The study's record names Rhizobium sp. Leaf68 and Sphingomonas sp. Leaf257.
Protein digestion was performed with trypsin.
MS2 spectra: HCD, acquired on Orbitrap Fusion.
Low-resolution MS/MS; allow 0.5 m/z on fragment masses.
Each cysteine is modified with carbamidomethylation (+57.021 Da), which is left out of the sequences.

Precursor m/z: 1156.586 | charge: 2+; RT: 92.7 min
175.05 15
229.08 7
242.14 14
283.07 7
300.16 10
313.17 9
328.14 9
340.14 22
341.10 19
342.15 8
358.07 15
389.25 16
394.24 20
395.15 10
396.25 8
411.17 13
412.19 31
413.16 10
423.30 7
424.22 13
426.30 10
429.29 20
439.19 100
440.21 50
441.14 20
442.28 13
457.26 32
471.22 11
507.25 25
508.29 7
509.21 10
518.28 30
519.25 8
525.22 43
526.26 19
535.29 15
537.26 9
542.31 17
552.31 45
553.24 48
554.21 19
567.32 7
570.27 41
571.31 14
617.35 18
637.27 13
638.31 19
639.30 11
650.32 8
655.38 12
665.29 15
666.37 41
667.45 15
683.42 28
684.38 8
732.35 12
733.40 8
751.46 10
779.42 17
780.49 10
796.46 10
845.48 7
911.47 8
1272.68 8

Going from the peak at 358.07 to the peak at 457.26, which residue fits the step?
The gap amounts to 99.19; the matching residue is valine (V) at residue mass 99.07.

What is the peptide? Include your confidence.
EGGNVLLLDEPTNDLDVETLR
Reliability: 99%
Next best: none

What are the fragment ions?
175.05: y1
389.25: y3
518.28: y4
617.35: y5
732.35: y6
845.48: y7
1272.68: y11
358.07: b4
457.26: b5
570.27: b6
683.42: b7
796.46: b8
911.47: b9
340.14: b4-H2O
439.19: b5-H2O
552.31: b6-H2O
553.24: b6-NH3
665.29: b7-H2O
666.37: b7-NH3
779.42: b8-NH3
429.29: a5
542.31: a6
655.38: a7
519.25: y4 13C
554.21: b6-NH3 13C
571.31: b6 13C
667.45: b7-NH3 13C
684.38: b7 13C
780.49: b8-NH3 13C

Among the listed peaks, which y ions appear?
y1, y3, y4, y5, y6, y7 and y11.

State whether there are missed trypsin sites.
It has none.

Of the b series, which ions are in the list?
b4, b5, b6, b7, b8 and b9.